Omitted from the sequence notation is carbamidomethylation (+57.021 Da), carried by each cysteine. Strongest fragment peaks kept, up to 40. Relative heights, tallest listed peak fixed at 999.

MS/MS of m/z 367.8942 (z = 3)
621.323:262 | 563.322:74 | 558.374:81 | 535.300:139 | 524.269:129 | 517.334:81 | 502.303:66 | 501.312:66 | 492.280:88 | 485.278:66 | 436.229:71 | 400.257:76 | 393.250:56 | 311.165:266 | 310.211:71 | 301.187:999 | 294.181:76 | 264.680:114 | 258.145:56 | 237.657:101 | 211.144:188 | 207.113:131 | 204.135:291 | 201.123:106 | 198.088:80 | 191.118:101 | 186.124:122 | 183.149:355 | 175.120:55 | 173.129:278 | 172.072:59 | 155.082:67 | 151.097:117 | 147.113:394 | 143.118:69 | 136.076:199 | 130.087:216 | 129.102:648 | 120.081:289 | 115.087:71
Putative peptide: YKPIVTVPGK
Confidence in the match: 99%
Precursor mass error: +1.3 ppm; Bonds covered: 5 of 9
Peak annotations:
621.323:262 ? | 563.322:74 ? | 558.374:81 ? | 535.300:139 ? | 524.269:129 ? | 517.334:81 ? | 502.303:66 b4 | 501.312:66 ? | 492.280:88 ? | 485.278:66 b4-NH3 | 436.229:71 ? | 400.257:76 y4 | 393.250:56 ? | 311.165:266 ? | 310.211:71 int PIV | 301.187:999 y3 | 294.181:76 ? | 264.680:114 ? | 258.145:56 ? | 237.657:101 ? | 211.144:188 ? | 207.113:131 ? | 204.135:291 y2 | 201.123:106 ? | 198.088:80 ? | 191.118:101 ? | 186.124:122 y2-H2O | 183.149:355 ? | 175.120:55 ? | 173.129:278 ? | 172.072:59 ? | 155.082:67 ? | 151.097:117 y3++ | 147.113:394 y1 | 143.118:69 ? | 136.076:199 imm. Y | 130.087:216 y1-NH3 | 129.102:648 y1-H2O | 120.081:289 ? | 115.087:71 ?

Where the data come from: Enzyme: trypsin. Note that fragmentation was by HCD.